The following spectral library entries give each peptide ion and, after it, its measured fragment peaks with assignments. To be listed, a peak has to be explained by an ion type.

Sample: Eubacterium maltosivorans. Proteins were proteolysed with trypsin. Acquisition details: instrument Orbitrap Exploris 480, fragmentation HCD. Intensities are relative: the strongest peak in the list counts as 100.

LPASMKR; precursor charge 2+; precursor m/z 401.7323
141.102   7 int(PA-CO)
169.097   8 int(PA)
175.119   7 y1
183.149   7 a2
211.144   5 b2
296.663   4 y5^2
303.212   2 y2
336.187   7 y6-H2O^2
345.191   100 y6^2
387.169   1 int(PASM)
434.254   3 y3
521.286   24 y4
574.313   1 y5-H2O
575.296   2 y5-NH3
592.322   49 y5
672.351   2 y6-NH3
689.374   30 y6
How sure: 99%